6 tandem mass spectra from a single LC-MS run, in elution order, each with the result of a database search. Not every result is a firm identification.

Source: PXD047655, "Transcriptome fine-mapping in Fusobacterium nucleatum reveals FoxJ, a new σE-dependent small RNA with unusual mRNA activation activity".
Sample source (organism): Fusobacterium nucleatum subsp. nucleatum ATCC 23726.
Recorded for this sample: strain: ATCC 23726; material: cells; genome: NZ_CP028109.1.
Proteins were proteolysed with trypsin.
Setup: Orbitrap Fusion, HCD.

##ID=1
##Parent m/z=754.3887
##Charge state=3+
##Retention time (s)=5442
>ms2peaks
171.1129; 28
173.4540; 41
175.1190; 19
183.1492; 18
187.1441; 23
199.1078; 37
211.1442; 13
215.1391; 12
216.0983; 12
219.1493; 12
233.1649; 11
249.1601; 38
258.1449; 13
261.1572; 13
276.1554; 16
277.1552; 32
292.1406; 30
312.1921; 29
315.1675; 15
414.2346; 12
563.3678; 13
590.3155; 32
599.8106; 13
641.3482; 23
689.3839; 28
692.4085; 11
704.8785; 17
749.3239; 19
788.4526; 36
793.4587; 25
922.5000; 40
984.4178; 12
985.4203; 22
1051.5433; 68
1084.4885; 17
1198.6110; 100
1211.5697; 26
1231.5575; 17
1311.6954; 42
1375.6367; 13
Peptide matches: {"LTFTPH[Carbamidomethyl]IDGGDYVVVTNVEK": "20%", "ITFTPH[Carbamidomethyl]IDGGDYVVVTNVEK": "20%"}
Annotated peaks, taking the likeliest candidate: 276.1554 = y2, 590.3155 = y5, 689.3839 = y6, 788.4526 = y7, 215.1391 = b2, 1211.5697 = b11, 258.1449 = y2-H2O, 187.1441 = a2

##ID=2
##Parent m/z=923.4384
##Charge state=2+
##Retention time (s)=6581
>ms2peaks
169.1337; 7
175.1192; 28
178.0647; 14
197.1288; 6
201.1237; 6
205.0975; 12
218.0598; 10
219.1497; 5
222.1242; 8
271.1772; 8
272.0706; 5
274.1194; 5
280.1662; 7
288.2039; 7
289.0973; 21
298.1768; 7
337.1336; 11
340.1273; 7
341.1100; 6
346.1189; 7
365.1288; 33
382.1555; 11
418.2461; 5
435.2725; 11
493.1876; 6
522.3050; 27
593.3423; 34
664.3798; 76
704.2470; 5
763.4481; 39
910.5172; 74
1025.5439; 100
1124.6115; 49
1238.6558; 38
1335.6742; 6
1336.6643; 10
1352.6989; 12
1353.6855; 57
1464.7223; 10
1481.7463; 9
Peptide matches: {"FGC[Carbamidomethyl]QN[Deamidated]NVDFVAASFIR": "85%", "FGC[Carbamidomethyl]QNNVDFVAASFIR via the M+1 peak": "10%"}
Explained intensity: 86% | Species: Fusobacterium nucleatum
Annotated peaks, taking the likeliest candidate: 175.1192 = y1, 288.2039 = y2, 435.2725 = y3, 522.3050 = y4, 593.3423 = y5, 664.3798 = y6, 763.4481 = y7, 910.5172 = y8, 1025.5439 = y9, 1124.6115 = y10, 1238.6558 = y11, 1353.6855 = y12, 1481.7463 = y13, 205.0975 = b2, 365.1288 = b3, 493.1876 = b4, 271.1772 = y2-NH3, 418.2461 = y3-NH3, 1335.6742 = y12-H2O, 1336.6643 = y12-NH3, 1464.7223 = y13-NH3, 704.2470 = b6-H2O, 337.1336 = a3, 218.0598 = int(GC[Carbamidomethyl]), 289.0973 = int(C[Carbamidomethyl]Q), 346.1189 = int(GC[Carbamidomethyl]Q)

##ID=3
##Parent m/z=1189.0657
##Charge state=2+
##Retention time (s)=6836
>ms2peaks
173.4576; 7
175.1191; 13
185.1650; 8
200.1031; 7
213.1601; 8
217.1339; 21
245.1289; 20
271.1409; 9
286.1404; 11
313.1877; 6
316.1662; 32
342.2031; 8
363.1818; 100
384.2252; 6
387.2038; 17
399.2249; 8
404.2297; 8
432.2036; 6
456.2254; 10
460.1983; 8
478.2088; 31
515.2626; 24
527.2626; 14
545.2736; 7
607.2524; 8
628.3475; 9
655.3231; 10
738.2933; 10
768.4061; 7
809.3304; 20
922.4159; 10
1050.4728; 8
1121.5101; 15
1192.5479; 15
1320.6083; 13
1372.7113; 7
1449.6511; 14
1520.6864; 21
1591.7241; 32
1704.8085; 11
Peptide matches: {"GTPFAAQIAAEQAAQIAMEN[Deamidated]GMR": "99%"}
Explained intensity: 88% | Species: Fusobacterium nucleatum
Annotated peaks: 175.1191 = y1, 363.1818 = y3, 478.2088 = y4, 607.2524 = y5, 738.2933 = y6, 809.3304 = y7, 922.4159 = y8, 1050.4728 = y9, 1121.5101 = y10, 1192.5479 = y11, 1320.6083 = y12, 1449.6511 = y13, 1520.6864 = y14, 1591.7241 = y15, 1704.8085 = y16, 545.2736 = b6, 460.1983 = y4-H2O, 456.2254 = b5-H2O, 527.2626 = b6-H2O, 655.3231 = b7-H2O, 768.4061 = b8-H2O, 200.1031 = int(AQ), 217.1339 = int(PF-CO), 245.1289 = int(PF), 271.1409 = int(AAQ), 313.1877 = int(AQI), 316.1662 = int(PFA), 384.2252 = int(AAQI), 387.2038 = int(PFAA), 515.2626 = int(PFAAQ), 628.3475 = int(PFAAQI)

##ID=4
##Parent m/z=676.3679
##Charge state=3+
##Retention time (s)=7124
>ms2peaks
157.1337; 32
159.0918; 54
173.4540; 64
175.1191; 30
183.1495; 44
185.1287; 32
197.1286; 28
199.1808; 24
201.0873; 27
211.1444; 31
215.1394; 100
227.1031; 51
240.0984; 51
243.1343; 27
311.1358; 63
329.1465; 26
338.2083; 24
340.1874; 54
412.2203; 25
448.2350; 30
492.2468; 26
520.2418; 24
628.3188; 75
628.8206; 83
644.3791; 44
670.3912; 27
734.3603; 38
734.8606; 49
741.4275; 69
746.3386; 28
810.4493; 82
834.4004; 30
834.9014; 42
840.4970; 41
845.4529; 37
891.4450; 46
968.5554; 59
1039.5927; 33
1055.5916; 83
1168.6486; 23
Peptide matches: {"LAN[Deamidated]GYPEIIPLSNPITWK": "85%"}
Explained intensity: 20% | Species: Fusobacterium nucleatum
Annotated peaks: 644.3791 = y5, 845.4529 = y7, 1055.5916 = y9, 185.1287 = b2, 520.2418 = b5, 746.3386 = b7, 157.1337 = a2, 492.2468 = a5, 159.0918 = imm W

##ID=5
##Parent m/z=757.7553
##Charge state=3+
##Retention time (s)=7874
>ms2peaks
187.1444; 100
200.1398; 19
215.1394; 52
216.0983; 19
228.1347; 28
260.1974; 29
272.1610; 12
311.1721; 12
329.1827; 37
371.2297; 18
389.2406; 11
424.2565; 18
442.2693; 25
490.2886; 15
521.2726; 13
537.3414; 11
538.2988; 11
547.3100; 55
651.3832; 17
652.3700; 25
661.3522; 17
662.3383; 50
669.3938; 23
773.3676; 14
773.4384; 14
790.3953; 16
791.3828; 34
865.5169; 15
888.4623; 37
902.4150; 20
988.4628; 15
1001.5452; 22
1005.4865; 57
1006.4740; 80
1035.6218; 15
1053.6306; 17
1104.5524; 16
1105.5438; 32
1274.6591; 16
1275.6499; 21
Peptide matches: {"TLNLGGILTLGLVSQEN[Deamidated]GTELK": "98%"}
Explained intensity: 79% | Species: Fusobacterium nucleatum
Annotated peaks: 260.1974 = y2, 389.2406 = y3, 490.2886 = y4, 547.3100 = y5, 662.3383 = y6, 791.3828 = y7, 1006.4740 = y9, 1105.5438 = y10, 1275.6499 = y12, 215.1394 = b2, 329.1827 = b3, 442.2693 = b4, 669.3938 = b7, 1053.6306 = b11, 371.2297 = y3-H2O, 773.3676 = y7-H2O, 902.4150 = y8-NH3, 988.4628 = y9-H2O, 311.1721 = b3-H2O, 424.2565 = b4-H2O, 538.2988 = b6-H2O, 651.3832 = b7-H2O, 652.3700 = b7-NH3, 865.5169 = b9-H2O, 1035.6218 = b11-H2O, 187.1444 = a2, 200.1398 = int(LN-CO), 216.0983 = int(SQ), 228.1347 = int(LN), 272.1610 = int(TLG)

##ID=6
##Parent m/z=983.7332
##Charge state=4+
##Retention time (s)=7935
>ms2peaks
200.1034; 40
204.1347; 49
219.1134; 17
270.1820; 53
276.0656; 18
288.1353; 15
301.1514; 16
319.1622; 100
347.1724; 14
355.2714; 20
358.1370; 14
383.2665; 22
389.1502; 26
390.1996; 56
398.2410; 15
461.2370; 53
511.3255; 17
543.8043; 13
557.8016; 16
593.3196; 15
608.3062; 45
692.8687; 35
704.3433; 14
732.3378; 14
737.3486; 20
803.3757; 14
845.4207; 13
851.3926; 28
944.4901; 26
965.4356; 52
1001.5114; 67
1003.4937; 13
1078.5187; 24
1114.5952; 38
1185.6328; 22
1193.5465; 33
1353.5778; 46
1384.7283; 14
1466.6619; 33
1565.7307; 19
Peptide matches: {"VGIIGAGTM[Oxidation]GAGIAQAFAQTEGFTVVLC[Carbamidomethyl]DINNEFAAN[Deamidated]GK via the M+2 peak": "90%"}
Explained intensity: 85% | Species: Fusobacterium nucleatum
Annotated peaks: 204.1347 = y2, 319.1622 = y3, 390.1996 = y4, 461.2370 = y5, 608.3062 = y6, 737.3486 = y7, 851.3926 = y8, 965.4356 = y9, 1078.5187 = y10, 1193.5465 = y11, 1353.5778 = y12, 1466.6619 = y13, 1565.7307 = y14, 270.1820 = b3, 383.2665 = b4, 511.3255 = b6, 944.4901 = b11, 1001.5114 = b12, 1114.5952 = b13, 1185.6328 = b14, 1384.7283 = b16, 301.1514 = y3-H2O, 355.2714 = a4, 200.1034 = int(AQ), 219.1134 = int(AF), 276.0656 = int(C[Carbamidomethyl]D), 347.1724 = int(QAF), 358.1370 = int(NNE), 389.1502 = int(LC[Carbamidomethyl]D)